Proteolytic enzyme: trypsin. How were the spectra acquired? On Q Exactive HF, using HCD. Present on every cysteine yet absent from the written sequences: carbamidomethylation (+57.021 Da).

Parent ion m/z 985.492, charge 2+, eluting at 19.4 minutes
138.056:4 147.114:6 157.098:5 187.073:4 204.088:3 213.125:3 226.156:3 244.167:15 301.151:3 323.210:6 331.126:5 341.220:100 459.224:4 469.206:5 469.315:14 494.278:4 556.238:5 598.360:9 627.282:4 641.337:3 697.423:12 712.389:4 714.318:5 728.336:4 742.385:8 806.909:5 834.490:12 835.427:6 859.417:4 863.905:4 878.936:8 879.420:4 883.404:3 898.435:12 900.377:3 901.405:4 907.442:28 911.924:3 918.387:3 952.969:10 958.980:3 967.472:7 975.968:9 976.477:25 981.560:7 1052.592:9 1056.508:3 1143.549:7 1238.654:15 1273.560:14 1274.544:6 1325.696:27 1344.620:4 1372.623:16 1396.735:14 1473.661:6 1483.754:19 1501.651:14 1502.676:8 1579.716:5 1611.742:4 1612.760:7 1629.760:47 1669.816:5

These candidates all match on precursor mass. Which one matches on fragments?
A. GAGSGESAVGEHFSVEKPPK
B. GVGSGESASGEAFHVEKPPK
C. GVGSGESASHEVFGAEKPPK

B (GVGSGESASGEAFHVEKPPK). Looking at matched b and y ions, we get 11 for A, 27 for B and 21 for C.

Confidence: 0.99
What each peak is: 341.220 (y3), 1629.760 (b17), 907.442 (y18++), 1325.696 (y12), 976.477 (precursor-H2O++), 1483.754 (y14), 1372.623 (b15), 1238.654 (y11), 244.167 (y2), 469.315 (y4), 1273.560 (b14), 1396.735 (y13), 1501.651 (b16), 834.490 (y7), 697.423 (y6), 898.435 (y18-H2O++), 1052.592 (y9), 598.360 (y5), 878.936 (y17++), 742.385 (y14++), 981.560 (y8), 147.114 (y1), 1473.661 (a16), 835.427 (y16++), 323.210 (y3-H2O), 469.206 (b6-H2O), 806.909 (y15++), 714.318 (b9-H2O), 1669.816 (y16), 331.126 (int GSGE), 157.098 (b2), 556.238 (b7-H2O), 187.073 (int GE), 1611.742 (b17-H2O), 627.282 (b8-H2O), 863.905 (b18++), 494.278 (int HVEK), 1344.620 (a15), 900.377 (b11-H2O), 918.387 (b11), 226.156 (y2-H2O), 301.151 (b4)